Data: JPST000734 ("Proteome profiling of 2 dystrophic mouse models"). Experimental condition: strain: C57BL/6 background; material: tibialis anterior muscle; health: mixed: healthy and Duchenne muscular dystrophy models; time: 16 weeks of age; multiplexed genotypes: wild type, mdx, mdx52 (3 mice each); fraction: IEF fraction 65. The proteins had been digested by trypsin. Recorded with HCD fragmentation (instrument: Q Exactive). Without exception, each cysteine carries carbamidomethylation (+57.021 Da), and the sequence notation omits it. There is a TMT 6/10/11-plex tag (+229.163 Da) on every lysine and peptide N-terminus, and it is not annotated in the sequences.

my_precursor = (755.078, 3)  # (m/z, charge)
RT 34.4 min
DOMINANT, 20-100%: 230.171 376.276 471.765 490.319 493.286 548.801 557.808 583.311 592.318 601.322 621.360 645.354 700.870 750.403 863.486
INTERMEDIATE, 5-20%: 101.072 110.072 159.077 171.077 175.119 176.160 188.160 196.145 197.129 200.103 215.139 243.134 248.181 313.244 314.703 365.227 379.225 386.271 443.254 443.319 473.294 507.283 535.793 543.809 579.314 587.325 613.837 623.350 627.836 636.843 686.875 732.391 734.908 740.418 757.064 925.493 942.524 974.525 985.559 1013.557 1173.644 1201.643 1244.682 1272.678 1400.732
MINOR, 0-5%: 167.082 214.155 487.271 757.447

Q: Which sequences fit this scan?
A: RLEEAGGATSAQIEMNK [near certain]

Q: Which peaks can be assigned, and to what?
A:
y1: 376.276
y2: 490.319
y3: 621.360
y4: 750.403
y5: 863.486
b1: 386.271
b3^2+: 314.703
b4: 757.447
b4^2+: 379.225
b6^2+: 443.254
b7: 942.524
b7^2+: 471.765
b8: 1013.557
b8^2+: 507.283
b9^2+: 557.808
b10: 1201.643
b10^2+: 601.322
b11: 1272.678
b11^2+: 636.843
b12: 1400.732
b12^2+: 700.870
y2-17: 473.294
y4-18: 732.391
y6-17: 974.525
y6-18^2+: 487.271
b4-17: 740.418
b7-17: 925.493
b9-18^2+: 548.801
b10-18^2+: 592.318
b11-18^2+: 627.836
a8: 985.559
a10: 1173.644
a11: 1244.682
int. SA: 159.077
int. AQ: 200.103
int. LE-28: 215.139
int. LE: 243.134
Imm-Q: 101.072
intact tag: 230.171

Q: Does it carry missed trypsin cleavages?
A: 1; cleavage was missed after R1.